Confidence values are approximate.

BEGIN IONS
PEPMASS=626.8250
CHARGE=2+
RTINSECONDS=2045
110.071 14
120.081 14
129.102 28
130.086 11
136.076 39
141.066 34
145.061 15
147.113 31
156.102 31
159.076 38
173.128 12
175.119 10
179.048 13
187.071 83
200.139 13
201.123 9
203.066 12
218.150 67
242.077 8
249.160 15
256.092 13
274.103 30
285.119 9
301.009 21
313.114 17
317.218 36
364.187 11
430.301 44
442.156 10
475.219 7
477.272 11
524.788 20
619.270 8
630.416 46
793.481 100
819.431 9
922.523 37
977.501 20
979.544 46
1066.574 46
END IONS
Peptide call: ADSGEYK(+72.02)LVAK [90%]
Modifications: lactylation on K7
Theoretical neutral mass: 1251.6347 Da
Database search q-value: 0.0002
Measured neutral mass: 1251.635 Da
Order taken from the database: A1-D2
Assigned peaks: 129.102 (y1-H2O+), 130.086 (y1-NH3+), 136.076 (Y immonium), 145.061 (internal SG), 147.113 (y1+), 159.076 (a2+), 187.071 (b2+), 200.139 (y2-H2O+), 201.123 (y2-NH3+), 203.066 (internal DS), 218.150 (y2+), 256.092 (b3-H2O+), 274.103 (b3+), 313.114 (b4-H2O+), 317.218 (y3+), 364.187 (internal YK(+72.02)), 430.301 (y4+), 442.156 (b5-H2O+), 477.272 (internal YK(+72.02)L), 524.788 (y9-H2O++), 630.416 (y5+), 793.481 (y6+), 922.523 (y7+), 979.544 (y8+), 1066.574 (y9+)

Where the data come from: The sample comes from Frankliniella sp. BIOUG14947-G11. Sample details: material: whole insect; extract: anti-lactyllysine immunoaffinity enrichment. The protease used was trypsin. Instrument: Q Exactive HF (fragmentation by HCD).